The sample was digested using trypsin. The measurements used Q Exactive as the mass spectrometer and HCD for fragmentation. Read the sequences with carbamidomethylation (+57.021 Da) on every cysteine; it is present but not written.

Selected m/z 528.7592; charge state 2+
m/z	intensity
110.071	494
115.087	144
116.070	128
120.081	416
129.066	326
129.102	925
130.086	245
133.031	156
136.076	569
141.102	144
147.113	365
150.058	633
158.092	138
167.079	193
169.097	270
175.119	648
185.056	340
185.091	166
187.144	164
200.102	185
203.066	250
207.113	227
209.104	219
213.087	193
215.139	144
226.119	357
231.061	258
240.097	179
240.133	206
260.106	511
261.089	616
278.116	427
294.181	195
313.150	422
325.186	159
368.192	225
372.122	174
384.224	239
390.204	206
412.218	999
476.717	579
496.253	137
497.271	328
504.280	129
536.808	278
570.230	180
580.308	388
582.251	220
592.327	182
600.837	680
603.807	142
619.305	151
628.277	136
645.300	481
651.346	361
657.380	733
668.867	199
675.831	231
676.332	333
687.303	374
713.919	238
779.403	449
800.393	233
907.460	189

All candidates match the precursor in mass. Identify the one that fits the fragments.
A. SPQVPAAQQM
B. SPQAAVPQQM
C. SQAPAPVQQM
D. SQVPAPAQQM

Select A (SPQVPAAQQM).

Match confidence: near certain
Labelled peaks:
- 150.058: y(1)
- 278.116: y(2)
- 645.300: y(6)
- 185.091: b(2)
- 313.150: b(3)
- 412.218: b(4)
- 580.308: b(6)
- 651.346: b(7)
- 779.403: b(8)
- 907.460: b(9)
- 260.106: y(2)-H2O
- 261.089: y(2)-NH3
- 628.277: y(6)-NH3
- 167.079: b(2)-H2O
- 384.224: a(4)
- 240.133: internal-PAA
- 325.186: internal-PQV
- 368.192: internal-PAAQ
- 496.253: internal-PAAQQ